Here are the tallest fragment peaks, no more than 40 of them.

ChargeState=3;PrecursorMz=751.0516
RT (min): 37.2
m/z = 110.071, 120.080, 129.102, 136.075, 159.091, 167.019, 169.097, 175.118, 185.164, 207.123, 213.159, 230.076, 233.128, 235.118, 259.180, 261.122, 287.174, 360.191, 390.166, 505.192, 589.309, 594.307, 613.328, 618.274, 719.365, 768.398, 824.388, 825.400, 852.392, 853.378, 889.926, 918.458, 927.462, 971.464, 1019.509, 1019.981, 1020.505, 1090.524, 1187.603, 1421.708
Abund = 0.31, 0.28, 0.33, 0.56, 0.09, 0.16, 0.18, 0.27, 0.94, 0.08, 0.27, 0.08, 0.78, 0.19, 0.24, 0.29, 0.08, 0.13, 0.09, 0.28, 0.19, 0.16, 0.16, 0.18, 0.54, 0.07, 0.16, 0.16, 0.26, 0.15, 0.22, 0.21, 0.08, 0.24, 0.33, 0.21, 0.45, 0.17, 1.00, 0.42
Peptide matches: {"LVPYEDLPHPATSLEWLDR": "99%"}
Elemental formula: C104H155N25O31; Share of listed intensity explained: 72%; Bond coverage: 11 of 18; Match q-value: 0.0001; Precursor neutral mass: 2250.133 Da
Annotation: y10 (1187.603) | a2 (185.164) | int(PY-CO) (233.128) | immonium Y (136.075) | y12 (1421.708) | y8 (1019.509) | immonium H (110.071) | int(PY) (261.122) | int(PYED) (505.192) | b2 (213.159) | y1 (175.118) | y16++ (971.464) | y15++ (889.926) | y7 (918.458) | y17++ (1019.981) | y4 (589.309) | int(PH) (235.118) | int(PA) (169.097) | int(PYEDL) (618.274) | y14++ (825.400) | y10++ (594.307) | int(VPY) (360.191) | immonium W (159.091) | int(PYE) (390.166) | b8 (927.462) | int(PH-CO) (207.123)

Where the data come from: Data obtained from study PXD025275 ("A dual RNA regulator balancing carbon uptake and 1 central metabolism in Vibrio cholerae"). This one is from Vibrio cholerae O1 biovar El Tor str. N16961. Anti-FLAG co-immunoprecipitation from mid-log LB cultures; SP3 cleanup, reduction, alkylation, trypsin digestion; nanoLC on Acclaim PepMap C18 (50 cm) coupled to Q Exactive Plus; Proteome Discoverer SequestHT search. Digestion protease: trypsin. Instrument: Q Exactive Plus, HCD.